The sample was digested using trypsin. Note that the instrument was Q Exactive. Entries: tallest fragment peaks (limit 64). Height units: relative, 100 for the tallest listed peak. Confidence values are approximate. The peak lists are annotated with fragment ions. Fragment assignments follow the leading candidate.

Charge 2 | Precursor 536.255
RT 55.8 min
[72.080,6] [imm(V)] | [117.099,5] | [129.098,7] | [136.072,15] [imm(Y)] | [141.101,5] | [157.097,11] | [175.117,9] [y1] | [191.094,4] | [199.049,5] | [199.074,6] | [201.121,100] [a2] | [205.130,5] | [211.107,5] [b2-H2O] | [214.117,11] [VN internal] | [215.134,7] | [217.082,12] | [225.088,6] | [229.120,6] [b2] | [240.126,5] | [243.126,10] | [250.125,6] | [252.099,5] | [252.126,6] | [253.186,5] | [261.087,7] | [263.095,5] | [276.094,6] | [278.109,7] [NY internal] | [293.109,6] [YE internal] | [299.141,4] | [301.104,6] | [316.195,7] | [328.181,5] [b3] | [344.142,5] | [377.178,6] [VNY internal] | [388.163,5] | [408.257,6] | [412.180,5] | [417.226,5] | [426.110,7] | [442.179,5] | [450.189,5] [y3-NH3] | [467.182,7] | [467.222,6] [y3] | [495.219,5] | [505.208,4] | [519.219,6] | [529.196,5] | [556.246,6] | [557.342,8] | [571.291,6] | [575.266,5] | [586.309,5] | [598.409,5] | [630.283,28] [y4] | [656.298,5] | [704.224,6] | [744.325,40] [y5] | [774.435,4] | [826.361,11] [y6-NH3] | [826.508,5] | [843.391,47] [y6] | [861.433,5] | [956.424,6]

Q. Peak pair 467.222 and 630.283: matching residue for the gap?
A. gap=163.061; residue=tyrosine (Y); residue mass=163.063

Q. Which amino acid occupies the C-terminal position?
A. R, that is, arginine.

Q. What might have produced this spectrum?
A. DIVNYYER
Probability: 95%

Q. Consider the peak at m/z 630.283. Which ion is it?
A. m/z 630.283, ion y4, the last 4 residues (YYER), charge 1+.

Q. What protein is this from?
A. Sigma factor regulatory protein, FecR/PupR family (LEP1GSC172_1464, M6VK99, Leptospira noguchii), residues 329 to 336 (not unique: other genes encoding it, 4).

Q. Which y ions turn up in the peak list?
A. y1, y3, y4, y5 and y6.

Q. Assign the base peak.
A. m/z 201.121, ion a2, the first 2 residues (DI), charge 1+, minus CO.